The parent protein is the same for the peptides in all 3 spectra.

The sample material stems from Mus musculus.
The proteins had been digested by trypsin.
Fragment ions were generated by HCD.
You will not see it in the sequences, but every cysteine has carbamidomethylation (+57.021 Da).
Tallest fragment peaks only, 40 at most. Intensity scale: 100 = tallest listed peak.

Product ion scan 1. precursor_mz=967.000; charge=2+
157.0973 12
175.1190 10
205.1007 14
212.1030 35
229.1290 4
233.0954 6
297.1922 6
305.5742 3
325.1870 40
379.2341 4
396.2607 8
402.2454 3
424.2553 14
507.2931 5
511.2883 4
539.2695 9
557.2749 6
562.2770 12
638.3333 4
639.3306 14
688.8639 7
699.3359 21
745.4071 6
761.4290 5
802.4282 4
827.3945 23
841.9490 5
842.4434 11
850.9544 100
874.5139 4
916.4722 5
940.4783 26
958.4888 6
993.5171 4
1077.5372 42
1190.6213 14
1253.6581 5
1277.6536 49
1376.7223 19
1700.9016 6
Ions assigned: y1 +R (175.1190); y3 +NI (402.2454); y4 +C (562.2770); y5 +H (699.3359); y6 +Q (827.3945); y7 +L (940.4783); y8 +H (1077.5372); y8 2+ (539.2695); y9 +L (1190.6213); y10 +S (1277.6536); y10 2+ (639.3306); y11 +V (1376.7223); y11 2+ (688.8639); y12 2+ +L (745.4071); y13 2+ +N (802.4282); y14 +P (1700.9016); y14 2+ (850.9544); y15 2+ +M (916.4722); b2 +TM (233.0954); b5 +PNL (557.2749); b9 (993.5171); y14-H2O 2+ (841.9490); y14-NH3 2+ (842.4434); b6-H2O (638.3333); a2 (205.1007); precursor-NH3 2+ (958.4888); internal-PN (212.1030); internal-PNL (325.1870); internal-PNLV (424.2553); internal-PNLVS (511.2883)
Sequence: TMPNLVSLHLQHCNIR
Match confidence: 99%

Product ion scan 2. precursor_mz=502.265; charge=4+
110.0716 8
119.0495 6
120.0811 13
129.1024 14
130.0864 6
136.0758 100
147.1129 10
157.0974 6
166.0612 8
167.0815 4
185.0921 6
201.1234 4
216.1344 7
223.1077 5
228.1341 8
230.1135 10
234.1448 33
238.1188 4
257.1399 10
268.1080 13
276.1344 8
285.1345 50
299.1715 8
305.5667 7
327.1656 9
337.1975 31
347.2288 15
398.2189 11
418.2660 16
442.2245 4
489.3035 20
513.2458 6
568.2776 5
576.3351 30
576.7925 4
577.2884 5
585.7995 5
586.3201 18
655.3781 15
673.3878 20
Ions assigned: y1 +K (147.1129); y2 +S (234.1448); y3 +L (347.2288); y4 +A (418.2660); y5 +A (489.3035); y6 +S (576.3351); y7 +P (673.3878); y7 2+ (337.1975); b2 +FH (285.1345); b3 +L (398.2189); b4 +D (513.2458); b7 2+ +KNQ (442.2245); b10 2+ +LSS (585.7995); y1-H2O (129.1024); y1-NH3 (130.0864); y2-H2O (216.1344); y4-NH3 2+ (201.1234); y7-H2O (655.3781); b10-H2O 2+ (576.7925); b10-NH3 2+ (577.2884); a2 (257.1399); internal-PS-CO (157.0974); internal-PS-H2O (167.0815); internal-PS (185.0921); internal-SAA (230.1135); internal-PSAA (327.1656); immonium H (110.0716); immonium F (120.0811); immonium Y (136.0758)
Sequence: FHLDKNQLSSYPSAALSK
Match confidence: 99%

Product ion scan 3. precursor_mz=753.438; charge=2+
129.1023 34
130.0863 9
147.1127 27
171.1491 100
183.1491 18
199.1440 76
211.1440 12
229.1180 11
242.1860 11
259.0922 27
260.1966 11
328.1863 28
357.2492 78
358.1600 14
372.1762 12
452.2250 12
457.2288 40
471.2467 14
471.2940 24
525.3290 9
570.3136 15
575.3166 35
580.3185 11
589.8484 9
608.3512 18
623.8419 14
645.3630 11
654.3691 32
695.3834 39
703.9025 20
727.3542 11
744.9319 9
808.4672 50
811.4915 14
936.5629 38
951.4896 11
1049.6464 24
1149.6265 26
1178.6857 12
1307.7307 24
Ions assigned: y1 +K (147.1127); y2 +L (260.1966); y3 +P (357.2492); y4 +N (471.2940); y5 +H (608.3512); y6 +S (695.3834); y7 +L (808.4672); y8 +K (936.5629); y9 +L (1049.6464); y9 2+ (525.3290); y10 +E (1178.6857); y10 2+ (589.8484); y11 +E (1307.7307); y11 2+ (654.3691); y12 2+ +V (703.9025); b2 +VV (199.1440); b3 +E (328.1863); b4 +E (457.2288); b5 +L (570.3136); b7 +KL (811.4915); b10 +SHN (1149.6265); b10 2+ (575.3166); b11 2+ +P (623.8419); y1-H2O (129.1023); y1-NH3 (130.0863); y2-H2O (242.1860); y11-H2O 2+ (645.3630); a2 (171.1491); internal-PL-CO (183.1491); internal-PL (211.1440); internal-VE (229.1180); internal-EE (259.0922); internal-VEE (358.1600); internal-EEL (372.1762); internal-LSHN (452.2250); internal-VEEL (471.2467)
Sequence: VVEELKLSHNPLK
Match confidence: 99%

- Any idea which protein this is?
  Chondroadherin (Chad, O55226).

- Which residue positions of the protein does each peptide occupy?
  TMPNLVSLHLQHCNIR (72-87), FHLDKNQLSSYPSAALSK (199-216), VVEELKLSHNPLK (219-231).

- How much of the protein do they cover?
  Sequence coverage: 47/358 residues, 13%.